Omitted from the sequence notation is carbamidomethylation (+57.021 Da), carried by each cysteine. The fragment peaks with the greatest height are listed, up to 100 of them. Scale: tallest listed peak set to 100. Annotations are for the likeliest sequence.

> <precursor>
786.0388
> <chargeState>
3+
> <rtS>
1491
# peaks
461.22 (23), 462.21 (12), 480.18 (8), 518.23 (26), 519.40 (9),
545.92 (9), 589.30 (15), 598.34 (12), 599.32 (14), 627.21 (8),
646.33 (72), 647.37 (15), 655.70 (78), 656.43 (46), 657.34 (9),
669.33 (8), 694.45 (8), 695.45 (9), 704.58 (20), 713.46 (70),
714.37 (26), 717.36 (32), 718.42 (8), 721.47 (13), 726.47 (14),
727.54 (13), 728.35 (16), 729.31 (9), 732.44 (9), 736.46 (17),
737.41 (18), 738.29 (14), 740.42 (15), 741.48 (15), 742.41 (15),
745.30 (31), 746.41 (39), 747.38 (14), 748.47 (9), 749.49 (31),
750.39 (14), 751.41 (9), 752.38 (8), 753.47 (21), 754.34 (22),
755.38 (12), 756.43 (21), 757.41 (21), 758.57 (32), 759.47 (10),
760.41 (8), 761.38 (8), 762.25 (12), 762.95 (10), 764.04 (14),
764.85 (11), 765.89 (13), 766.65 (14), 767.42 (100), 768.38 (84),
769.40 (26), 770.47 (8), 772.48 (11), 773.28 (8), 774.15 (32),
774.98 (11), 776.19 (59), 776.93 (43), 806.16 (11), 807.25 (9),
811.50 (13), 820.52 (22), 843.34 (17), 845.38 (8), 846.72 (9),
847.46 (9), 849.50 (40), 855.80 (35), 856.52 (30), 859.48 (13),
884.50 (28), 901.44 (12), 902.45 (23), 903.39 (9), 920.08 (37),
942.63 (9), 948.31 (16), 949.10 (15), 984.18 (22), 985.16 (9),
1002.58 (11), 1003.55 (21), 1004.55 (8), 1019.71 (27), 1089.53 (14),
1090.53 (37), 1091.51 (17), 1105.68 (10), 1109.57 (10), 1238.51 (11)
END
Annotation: 461.22 = y5 | 518.23 = y6 +G | 589.30 = y7 +A | 646.33 = y8 +G | 717.36 = y9 +A | 859.48 = y11 +AA | 757.41 = y19²⁺ | 772.48 = b8 | 843.34 = b9 +A | 656.43 = b15²⁺ | 749.49 = b17²⁺ +DA | 820.52 = b19²⁺ +AA | 855.80 = b20²⁺ +A | 884.50 = b21²⁺ +G | 920.08 = b22²⁺ +A | 984.18 = b24²⁺ +GA | 1019.71 = b25²⁺ +A | 754.34 = b8-H2O | 519.40 = y6+i | 647.37 = y8+i | 718.42 = y9+i | 755.38 = b8-H2O+i
Leading candidate: EAEKGDAAAPAATGADAAAAGAGAAGDK (0.90)
PTMs: none | Elemental formula: C95H154N30O40 | Bonds covered: 11 of 27 | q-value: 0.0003 | Source protein: DRBM domain-containing protein (CHLRE_03g199550v5, A0A2K3DZG6) | Protein positions: 604-631 | Precursor neutral mass: 2355.095 Da | Stretches of unproven order: E1-A8, P10-A15, D16-A17, G26-K28

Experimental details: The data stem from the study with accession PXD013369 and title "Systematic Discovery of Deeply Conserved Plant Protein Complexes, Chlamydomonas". Sample species: Chlamydomonas reinhardtii. Cleaved with trypsin. Dissociation method: CID. Fragments were measured at unit resolution, so match them within 0.5 m/z.